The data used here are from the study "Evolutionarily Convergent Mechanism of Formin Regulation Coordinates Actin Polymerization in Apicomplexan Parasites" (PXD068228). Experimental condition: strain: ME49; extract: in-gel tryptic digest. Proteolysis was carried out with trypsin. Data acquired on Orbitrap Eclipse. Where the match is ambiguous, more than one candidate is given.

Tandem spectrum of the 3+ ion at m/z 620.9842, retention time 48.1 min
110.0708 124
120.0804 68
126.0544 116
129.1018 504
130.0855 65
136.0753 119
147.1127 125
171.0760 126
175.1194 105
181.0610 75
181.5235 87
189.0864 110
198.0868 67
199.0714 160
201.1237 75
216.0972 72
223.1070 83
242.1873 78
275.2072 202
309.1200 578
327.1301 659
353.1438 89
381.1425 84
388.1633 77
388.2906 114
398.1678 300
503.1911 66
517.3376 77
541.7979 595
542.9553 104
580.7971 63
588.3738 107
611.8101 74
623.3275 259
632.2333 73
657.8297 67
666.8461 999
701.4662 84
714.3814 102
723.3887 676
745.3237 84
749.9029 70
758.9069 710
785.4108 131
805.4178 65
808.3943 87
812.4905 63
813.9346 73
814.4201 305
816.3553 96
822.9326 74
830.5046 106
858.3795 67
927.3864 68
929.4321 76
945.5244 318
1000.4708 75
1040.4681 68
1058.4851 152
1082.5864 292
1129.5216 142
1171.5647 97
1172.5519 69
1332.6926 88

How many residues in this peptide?
16 residues in total.

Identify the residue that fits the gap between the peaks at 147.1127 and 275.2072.
The gap equals 128.0945 and corresponds to lysine (K), which has a residue mass of 128.0950.

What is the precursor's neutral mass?
(m/z − 1.00728) × 3 = 1859.931 Da.

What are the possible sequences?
{"ESQALSYHDELAELKK": "99%"}

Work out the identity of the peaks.
666.8461: y11^2, 758.9069: y13^2, 723.3887: y12^2, 327.1301: b3-H2O, 541.7979: y9^2, 129.1018: y1-H2O, 945.5244: y8, 814.4201: y14-NH3^2, 398.1678: b4-H2O, 1082.5864: y9, 623.3275: y10^2, 275.2072: y2, 199.0714: b2-H2O, 147.1127: y1, 110.0708: imm H, 136.0753: imm Y, 388.2906: y3, 189.0864: a2, 588.3738: y5, 830.5046: y7, 714.3814: y12-H2O^2, 1332.6926: y11, 701.4662: y6, 242.1873: internal LK, 388.1633: internal SYH, 517.3376: y4, 201.1237: internal LS, 822.9326: y14^2, 813.9346: y14-H2O^2, 216.0972: internal SQ, 749.9029: y13-H2O^2, 198.0868: internal SQ-H2O, 657.8297: y11-H2O^2, 503.1911: internal SYHD, 130.0855: y1-NH3, 812.4905: y7-H2O